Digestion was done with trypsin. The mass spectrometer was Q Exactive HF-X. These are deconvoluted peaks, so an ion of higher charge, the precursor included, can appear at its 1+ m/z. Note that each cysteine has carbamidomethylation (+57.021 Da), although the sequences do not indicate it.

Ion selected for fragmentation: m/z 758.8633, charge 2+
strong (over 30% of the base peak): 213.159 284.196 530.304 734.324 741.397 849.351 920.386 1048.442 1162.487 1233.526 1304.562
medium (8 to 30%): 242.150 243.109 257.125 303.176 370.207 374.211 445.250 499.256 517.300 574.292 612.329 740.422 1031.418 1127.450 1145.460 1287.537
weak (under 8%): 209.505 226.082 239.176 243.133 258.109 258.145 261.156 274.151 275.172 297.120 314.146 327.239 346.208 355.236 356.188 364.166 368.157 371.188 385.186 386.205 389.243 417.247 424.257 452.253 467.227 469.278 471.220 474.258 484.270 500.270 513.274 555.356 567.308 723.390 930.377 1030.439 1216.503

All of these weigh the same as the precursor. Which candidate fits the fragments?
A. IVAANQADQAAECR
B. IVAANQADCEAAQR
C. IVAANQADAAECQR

Chosen: B (IVAANQADCEAAQR). Matches among the b and y ions: 11 for A, 15 for B and 12 for C.

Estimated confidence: 99%
Fragment ions: 303.18 = y2 | 374.21 = y3 | 445.25 = y4 | 574.29 = y5 | 734.32 = y6 | 849.35 = y7 | 920.39 = y8 | 1048.44 = y9 | 1162.49 = y10 | 1233.53 = y11 | 1304.56 = y12 | 213.16 = b2 | 284.20 = b3 | 355.24 = b4 | 469.28 = b5 | 1030.44 = y9-H2O | 1031.42 = y9-NH3 | 1145.46 = y10-NH3 | 1216.50 = y11-NH3 | 1287.54 = y12-NH3 | 452.25 = b5-NH3 | 327.24 = a4 | 242.15 = VAA internal | 243.11 = NQ internal | 257.13 = AAN internal | 314.15 = ANQ internal